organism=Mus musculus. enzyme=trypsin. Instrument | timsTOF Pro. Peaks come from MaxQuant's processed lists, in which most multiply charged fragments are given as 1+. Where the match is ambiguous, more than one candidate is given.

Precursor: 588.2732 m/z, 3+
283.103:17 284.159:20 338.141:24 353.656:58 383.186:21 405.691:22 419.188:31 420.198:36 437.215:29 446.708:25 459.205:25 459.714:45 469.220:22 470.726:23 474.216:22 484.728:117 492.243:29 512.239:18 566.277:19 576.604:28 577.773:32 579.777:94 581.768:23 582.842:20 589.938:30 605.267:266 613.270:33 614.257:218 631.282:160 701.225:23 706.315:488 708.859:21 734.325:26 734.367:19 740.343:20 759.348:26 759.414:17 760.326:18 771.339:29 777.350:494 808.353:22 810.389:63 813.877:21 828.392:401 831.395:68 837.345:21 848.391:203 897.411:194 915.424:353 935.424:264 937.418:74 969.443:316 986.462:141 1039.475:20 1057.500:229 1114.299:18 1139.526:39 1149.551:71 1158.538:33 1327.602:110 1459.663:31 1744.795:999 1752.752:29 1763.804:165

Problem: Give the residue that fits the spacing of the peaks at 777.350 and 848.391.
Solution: The distance between the peaks is 71.041, which fits the residue mass of alanine (A), 71.037.

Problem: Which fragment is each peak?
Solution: 419.188 = y3, 605.267 = y4, 706.315 = y5, 353.656 = y5++, 777.350 = y6, 848.391 = y7, 935.424 = y8, 1149.551 = y9, 338.141 = b3, 614.257 = b5, 828.392 = b6, 915.424 = b7, 986.462 = b8, 1057.500 = b9, 1158.538 = b10, 579.777 = b10++, 1459.663 = b12, 759.348 = y6-H2O, 760.326 = y6-NH3, 459.205 = y8-H2O++, 566.277 = y9-H2O++, 631.282 = y10-NH3++, 740.343 = y12-NH3++, 810.389 = b6-H2O, 405.691 = b6-H2O++, 897.411 = b7-H2O, 969.443 = b8-NH3, 484.728 = b8-H2O++, 1039.475 = b9-H2O, 1327.602 = b11-NH3

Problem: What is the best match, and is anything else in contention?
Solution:
#1 HEAFEK[+86.0368]SAATWDER - 0.90

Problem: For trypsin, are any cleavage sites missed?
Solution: No.

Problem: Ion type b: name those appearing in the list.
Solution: b3, b5, b6, b7, b8, b9, b10 and b12.

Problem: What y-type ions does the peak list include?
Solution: y3, y4, y5, y6, y7, y8 and y9.